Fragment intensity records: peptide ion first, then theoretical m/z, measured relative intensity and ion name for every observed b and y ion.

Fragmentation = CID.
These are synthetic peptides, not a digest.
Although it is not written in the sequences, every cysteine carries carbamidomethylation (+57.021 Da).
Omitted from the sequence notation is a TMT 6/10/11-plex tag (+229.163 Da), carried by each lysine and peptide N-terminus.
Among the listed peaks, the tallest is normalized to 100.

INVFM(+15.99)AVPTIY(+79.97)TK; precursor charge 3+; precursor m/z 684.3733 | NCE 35
376.276:3.0 y1
417.222:3.0 y4²⁺
477.323:2.0 y2
516.272:100.0 y6²⁺
556.366:2.0 b3
565.807:3.0 y7²⁺
601.325:1.0 y8²⁺
674.843:3.0 y9²⁺
703.434:2.0 b4
720.353:7.0 y3
833.437:1.0 y4
850.469:1.0 b5
921.507:8.0 b6
934.485:1.0 y5
1020.575:37.0 b7
1031.538:21.0 y6

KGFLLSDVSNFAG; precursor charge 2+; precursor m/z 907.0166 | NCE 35
495.220:1.0 y5
552.863:3.0 b6²⁺
587.428:3.0 b1
610.376:72.0 b7²⁺
644.450:2.0 b2
659.910:26.0 b8²⁺
703.426:19.0 b9²⁺
760.448:75.0 b10²⁺
791.518:8.0 b3
796.347:2.0 y8
833.982:100.0 b11²⁺
869.501:82.0 b12²⁺
1017.686:8.0 b5
1104.718:3.0 b6
1219.745:6.0 b7
1318.813:6.0 b8
1405.846:3.0 b9
1519.888:1.0 b10

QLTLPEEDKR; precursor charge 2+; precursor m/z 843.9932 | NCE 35
358.229:17.0 b1
471.313:12.0 b2
501.775:2.0 y6²⁺
532.377:100.0 y2
572.361:23.0 b3
647.404:11.0 y3
665.382:6.0 y9²⁺
685.445:44.0 b4
756.937:9.0 b9²⁺
776.446:14.0 y4
782.497:3.0 b5
905.489:1.0 y5
911.540:7.0 b6
1002.542:55.0 y6
1040.583:8.0 b7
1115.626:14.0 y7
1155.609:81.0 b8
1216.673:16.0 y8
1329.758:17.0 y9
1512.867:8.0 b9

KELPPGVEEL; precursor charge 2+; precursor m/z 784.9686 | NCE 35
512.334:2.0 b5²⁺
540.845:14.0 b6²⁺
587.428:5.0 b1
590.379:23.0 b7²⁺
643.330:10.0 y6
654.900:66.0 b8²⁺
716.471:27.0 b2
719.421:100.0 b9²⁺
740.383:81.0 y7
829.555:78.0 b3
853.467:7.0 y8
926.608:6.0 b4
1080.682:3.0 b6
1179.750:8.0 b7
1308.793:3.0 b8

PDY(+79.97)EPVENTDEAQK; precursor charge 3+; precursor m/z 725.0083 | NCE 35
252.671:2.0 y2²⁺
288.189:5.0 y3²⁺
327.223:1.0 b1
352.711:2.0 y4²⁺
376.276:90.0 y1
410.224:3.0 y5²⁺
442.250:6.0 b2
460.748:8.0 y6²⁺
504.334:73.0 y2
517.769:12.0 y7²⁺
575.371:48.0 y3
582.291:23.0 y8²⁺
680.351:35.0 y10²⁺
685.280:100.0 b3
704.414:82.0 y4
744.873:6.0 y11²⁺
814.322:39.0 b4
819.441:22.0 y5
866.387:4.0 y12²⁺
911.375:4.0 b5
920.489:8.0 y6
923.901:2.0 y13²⁺
1010.443:93.0 b6
1034.532:5.0 y7
1139.486:30.0 b7
1163.574:4.0 y8
1253.529:13.0 b8
1354.577:4.0 b9
1469.604:3.0 b10

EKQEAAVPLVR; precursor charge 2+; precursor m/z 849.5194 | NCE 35
359.213:4.0 b1
363.237:1.0 y7²⁺
484.324:36.0 y4
522.808:7.0 b5²⁺
558.327:36.0 b6²⁺
583.393:11.0 y5
607.861:43.0 b7²⁺
654.430:12.0 y6
656.387:6.0 b8²⁺
670.417:47.0 y10²⁺
712.929:17.0 b9²⁺
716.471:14.0 b2
725.467:52.0 y7
762.464:15.0 b10²⁺
844.529:3.0 b3
854.509:2.0 y8
973.572:36.0 b4
982.568:15.0 y9
1044.609:13.0 b5
1115.646:40.0 b6
1214.714:100.0 b7
1311.767:1.0 b8
1339.826:11.0 y10
1424.851:6.0 b9
1523.920:23.0 b10

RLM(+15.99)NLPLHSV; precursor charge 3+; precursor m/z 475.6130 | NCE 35
205.118:5.0 y2
342.177:2.0 y3
380.720:2.0 b4²⁺
386.271:2.0 b1
437.263:100.0 b5²⁺
463.742:13.0 y8²⁺
485.789:4.0 b6²⁺
542.331:56.0 b7²⁺
552.314:1.0 y5
610.860:31.0 b8²⁺

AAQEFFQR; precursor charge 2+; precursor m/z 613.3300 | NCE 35
175.119:5.0 y1
301.207:27.0 b1
303.178:6.0 y2
372.244:20.0 b2
450.246:9.0 y3
500.303:32.0 b3
597.314:74.0 y4
629.346:100.0 b4
726.357:15.0 y5
776.414:81.0 b5
854.416:18.0 y6
923.482:46.0 b6
925.453:45.0 y7
1051.541:44.0 b7